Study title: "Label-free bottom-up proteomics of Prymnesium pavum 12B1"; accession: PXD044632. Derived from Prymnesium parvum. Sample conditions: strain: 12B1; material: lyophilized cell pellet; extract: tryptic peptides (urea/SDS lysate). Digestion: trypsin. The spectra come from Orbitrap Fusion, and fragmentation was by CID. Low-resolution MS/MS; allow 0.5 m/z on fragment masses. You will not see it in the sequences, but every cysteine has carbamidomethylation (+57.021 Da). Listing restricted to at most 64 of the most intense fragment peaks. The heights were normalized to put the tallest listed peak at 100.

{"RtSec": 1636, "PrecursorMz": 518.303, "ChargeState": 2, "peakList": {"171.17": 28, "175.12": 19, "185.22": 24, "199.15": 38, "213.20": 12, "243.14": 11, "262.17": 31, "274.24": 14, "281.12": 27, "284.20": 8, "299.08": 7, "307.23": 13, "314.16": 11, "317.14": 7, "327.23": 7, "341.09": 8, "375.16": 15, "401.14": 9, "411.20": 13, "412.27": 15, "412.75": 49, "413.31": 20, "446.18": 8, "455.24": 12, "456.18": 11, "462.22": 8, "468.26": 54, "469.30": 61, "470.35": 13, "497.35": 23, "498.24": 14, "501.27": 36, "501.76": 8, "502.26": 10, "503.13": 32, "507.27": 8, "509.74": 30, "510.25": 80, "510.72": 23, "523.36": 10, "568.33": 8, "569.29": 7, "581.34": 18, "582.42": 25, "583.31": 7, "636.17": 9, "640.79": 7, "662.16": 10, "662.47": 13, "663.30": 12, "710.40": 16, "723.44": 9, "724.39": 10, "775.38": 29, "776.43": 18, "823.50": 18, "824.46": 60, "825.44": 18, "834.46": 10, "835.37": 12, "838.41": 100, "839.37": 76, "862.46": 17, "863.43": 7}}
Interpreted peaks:
y_1: 175.12
y_2: 274.24
y_3: 411.20
y_4: 468.26
y_5: 581.34
y_7: 823.50
y_7 2+: 412.27
b_2: 213.20
b_3: 327.23
b_4: 455.24
b_5: 568.33
a_2: 185.22
a_3: 299.08
precursor-NH3 2+: 510.25
Rank 1: VINQLGHVR
Match probability: 0.90
Other contenders: nothing close
PTMs: none
Elemental formula: C45H78N16O12
Bonds covered: 7 of 8
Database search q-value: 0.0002